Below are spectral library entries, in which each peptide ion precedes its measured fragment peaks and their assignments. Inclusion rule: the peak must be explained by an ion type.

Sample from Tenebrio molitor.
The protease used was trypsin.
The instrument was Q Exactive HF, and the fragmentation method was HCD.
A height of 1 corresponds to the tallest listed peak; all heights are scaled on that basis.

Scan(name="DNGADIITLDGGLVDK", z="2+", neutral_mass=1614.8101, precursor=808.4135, peaks={
    129.0663: (0.10, "internal-GA"),
    129.1026: (0.33, "y1-18"),
    130.0866: (0.11, "y1-17"),
    147.1129: (0.22, "y1"),
    185.1650: (0.16, "internal-LV-28"),
    197.1284: (0.09, "internal-IT-18"),
    213.1600: (0.18, "internal-LV"),
    215.1390: (0.15, "internal-IT"),
    244.0925: (0.09, "internal-GAD"),
    262.1396: (0.10, "y2"),
    270.0723: (0.35, "b3-17"),
    341.1090: (0.36, "b4-17"),
    361.2069: (0.09, "y3"),
    456.1367: (1.00, "b5-17"),
    569.2208: (0.24, "b6-17"),
    588.3367: (0.20, "y6"),
    703.3647: (0.19, "y7"),
    816.4518: (0.13, "y8"),
    917.4956: (0.53, "y9"),
    1030.5803: (0.45, "y10")
})
Conf.: near certain

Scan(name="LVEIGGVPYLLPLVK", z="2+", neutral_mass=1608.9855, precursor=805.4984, peaks={
    129.1022: (0.08, "y1-18"),
    136.0758: (0.08, "Imm-Y"),
    185.1647: (0.62, "a2"),
    197.1281: (0.07, "internal-VP"),
    211.1440: (0.11, "internal-LP"),
    213.1594: (0.64, "b2"),
    215.1390: (0.13, "internal-EI-28"),
    229.1180: (0.10, "internal-VE"),
    243.1333: (0.06, "internal-EI"),
    246.1811: (0.09, "y2"),
    261.1228: (0.10, "internal-PY"),
    310.2121: (0.10, "internal-PLV"),
    327.2031: (0.10, "internal-IGGV"),
    342.2021: (0.48, "b3"),
    357.1757: (0.07, "internal-EIGG"),
    374.2069: (0.28, "internal-PYL"),
    456.3165: (1.00, "y4"),
    487.2924: (0.17, "internal-PYLL"),
    569.4128: (0.12, "y5"),
    682.4900: (0.06, "y6"),
    697.4310: (0.07, "internal-PYLLPL"),
    796.4964: (0.08, "parent-18^2+"),
    942.6019: (0.83, "y8"),
    1098.7015: (0.09, "y10"),
    1155.7150: (0.29, "y11"),
    1268.8011: (0.10, "y12"),
    1397.8462: (0.05, "y13")
})
Conf.: near certain

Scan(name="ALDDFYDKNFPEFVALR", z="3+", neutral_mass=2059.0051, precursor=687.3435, peaks={
    120.0811: (1.00, "Imm-F"),
    136.0759: (0.34, "Imm-Y"),
    157.1338: (0.48, "a2"),
    175.1196: (0.21, "y1"),
    185.1288: (0.20, "b2"),
    227.1019: (0.10, "internal-PE"),
    359.2406: (0.09, "y3"),
    458.3094: (0.09, "y4"),
    605.3798: (0.20, "y5"),
    734.4244: (0.12, "y6"),
    831.4739: (0.53, "y7"),
    960.5386: (0.14, "y8-18"),
    978.5479: (0.14, "y8"),
    1092.5876: (0.14, "y9")
})
Conf.: near certain

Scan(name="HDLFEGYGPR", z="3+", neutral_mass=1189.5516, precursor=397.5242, peaks={
    110.0716: (0.51, "Imm-H"),
    120.0809: (1.00, "Imm-F"),
    136.0757: (0.95, "Imm-Y"),
    175.1189: (0.35, "y1"),
    253.0928: (0.42, "b2"),
    272.1719: (0.14, "y2"),
    312.1661: (0.16, "y3-17"),
    329.1927: (0.69, "y3"),
    348.1660: (0.39, "b3-18"),
    366.1768: (0.50, "b3"),
    485.2491: (0.12, "a4"),
    492.2547: (0.20, "y4"),
    513.2447: (0.30, "b4"),
    549.2754: (0.46, "y5"),
    660.3118: (0.13, "y6-18")
})
Conf.: near certain

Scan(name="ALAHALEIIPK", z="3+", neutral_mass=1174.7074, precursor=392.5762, peaks={
    110.0716: (0.33, "Imm-H"),
    129.1023: (0.38, "y1-18"),
    130.0863: (0.10, "y1-17"),
    147.1128: (0.29, "y1"),
    157.1335: (0.62, "a2"),
    185.1284: (0.33, "b2"),
    226.1546: (0.21, "y2-18"),
    244.1654: (1.00, "y2"),
    280.1400: (0.14, "internal-AHA"),
    322.1879: (0.12, "internal-LAH"),
    357.2509: (0.12, "y3"),
    427.2563: (0.11, "internal-ALEI"),
    783.4916: (0.09, "y7")
})
Conf.: near certain